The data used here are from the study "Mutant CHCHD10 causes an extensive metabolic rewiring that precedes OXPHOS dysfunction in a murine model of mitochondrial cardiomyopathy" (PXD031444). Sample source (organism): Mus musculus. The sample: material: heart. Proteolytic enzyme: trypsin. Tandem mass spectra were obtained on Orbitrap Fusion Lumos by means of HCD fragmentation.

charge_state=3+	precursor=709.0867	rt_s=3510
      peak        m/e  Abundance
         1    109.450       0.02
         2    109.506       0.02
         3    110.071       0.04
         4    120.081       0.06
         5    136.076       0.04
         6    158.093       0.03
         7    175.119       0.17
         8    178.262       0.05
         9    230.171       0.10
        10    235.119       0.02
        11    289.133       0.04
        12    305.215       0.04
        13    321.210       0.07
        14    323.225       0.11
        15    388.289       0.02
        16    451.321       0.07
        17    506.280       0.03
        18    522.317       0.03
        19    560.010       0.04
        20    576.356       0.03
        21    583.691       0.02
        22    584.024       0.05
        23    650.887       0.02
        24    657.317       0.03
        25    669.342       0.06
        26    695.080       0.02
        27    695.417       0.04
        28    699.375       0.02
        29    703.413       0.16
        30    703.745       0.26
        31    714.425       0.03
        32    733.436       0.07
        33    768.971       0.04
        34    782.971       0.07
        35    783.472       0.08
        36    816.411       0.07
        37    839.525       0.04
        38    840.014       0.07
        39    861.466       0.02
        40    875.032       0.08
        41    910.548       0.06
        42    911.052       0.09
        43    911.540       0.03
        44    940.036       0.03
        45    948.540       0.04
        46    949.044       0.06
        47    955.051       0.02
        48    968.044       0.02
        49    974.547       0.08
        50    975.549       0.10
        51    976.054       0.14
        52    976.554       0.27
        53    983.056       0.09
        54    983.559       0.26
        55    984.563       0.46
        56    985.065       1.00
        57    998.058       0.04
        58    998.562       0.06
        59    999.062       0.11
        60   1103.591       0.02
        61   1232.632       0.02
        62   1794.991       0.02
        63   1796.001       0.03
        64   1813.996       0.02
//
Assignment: [+304.2071]-K[+304.2071]REELSNVLAAMR, 0.99
Modified residues: a TMTpro tag on the N-terminus and a TMTpro tag on K1
Chemical formula: C79[13C]14H163N23[15N]4O26S
Calculated monoisotopic mass: 2124.2334 Da
Precursor error: +2.3 ppm
Intensity explained: 27%
From protein: Large ribosomal subunit protein eL36 (Rpl36, P47964)
Residues: 86-98
Observed mass: 2124.238 Da
Order not fixed by the main ion series: K1-R2, S6-N7, L9-A10
Matched peaks:
m/z 158.093: y1-NH3
m/z 175.119: y1
m/z 289.133: y2-NH3
m/z 305.215: whole tag
m/z 576.356: b4^2
m/z 703.413: p-NH3^3
m/z 703.745: p-NH3^3 13C
m/z 733.436: b7^2
m/z 782.971: b8^2
m/z 783.472: b8^2 13C
m/z 861.466: y8
m/z 875.032: b10^2
m/z 910.548: b11^2
m/z 911.052: b11^2 13C
m/z 974.547: y9
m/z 975.549: y9 13C
m/z 1103.591: y10
m/z 1232.632: y11